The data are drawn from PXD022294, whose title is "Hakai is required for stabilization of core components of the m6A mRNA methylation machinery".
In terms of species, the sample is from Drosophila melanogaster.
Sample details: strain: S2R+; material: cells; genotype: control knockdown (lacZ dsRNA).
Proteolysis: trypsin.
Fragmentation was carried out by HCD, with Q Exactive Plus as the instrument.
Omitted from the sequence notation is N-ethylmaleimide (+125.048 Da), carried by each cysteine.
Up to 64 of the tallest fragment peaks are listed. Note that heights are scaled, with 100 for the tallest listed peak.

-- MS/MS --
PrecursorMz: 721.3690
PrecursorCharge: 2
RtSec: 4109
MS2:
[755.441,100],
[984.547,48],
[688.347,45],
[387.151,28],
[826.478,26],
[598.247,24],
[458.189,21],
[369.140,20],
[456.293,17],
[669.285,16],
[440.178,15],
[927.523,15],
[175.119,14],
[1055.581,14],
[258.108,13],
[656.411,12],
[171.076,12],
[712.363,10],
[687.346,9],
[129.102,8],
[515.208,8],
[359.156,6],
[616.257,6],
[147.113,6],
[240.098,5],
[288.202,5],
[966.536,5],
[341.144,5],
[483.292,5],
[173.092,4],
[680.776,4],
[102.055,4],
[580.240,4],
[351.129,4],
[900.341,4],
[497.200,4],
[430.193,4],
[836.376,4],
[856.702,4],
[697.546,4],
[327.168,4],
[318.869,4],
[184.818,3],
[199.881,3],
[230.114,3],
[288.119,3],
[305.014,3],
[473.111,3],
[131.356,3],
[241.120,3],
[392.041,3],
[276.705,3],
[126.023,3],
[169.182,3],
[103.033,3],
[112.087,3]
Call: [+26.0157]-SGSEAGTAPTTPIAR (85%)
Calculated monoisotopic mass: 1440.7209 Da
Precursor error: +1.8 ppm
Bonds covered: 9 of 14
Taxon: Drosophila melanogaster
Measured neutral mass: 1440.723 Da
Order not shown by the fragments: S1-G2, P9-T11, P12-A14
Fragment assignments: 755.441 y7, 984.547 y10, 387.151 b4, 826.478 y8, 598.247 b7-H2O, 458.189 b5, 369.140 b4-H2O, 456.293 y4, 669.285 b8-H2O, 440.178 b5-H2O, 927.523 y9, 175.119 y1, 1055.581 y11, 258.108 b3, 171.076 b2, 712.363 p-H2O++, 515.208 b6, 359.156 a4, 616.257 b7, 240.098 b3-H2O, 966.536 y10-H2O, 173.092 int. TA, 102.055 Imm-E, 497.200 b6-H2O, 430.193 a5, 327.168 int. GTAP, 230.114 a3, 288.119 int. SEA, 112.087 Imm-R-NH3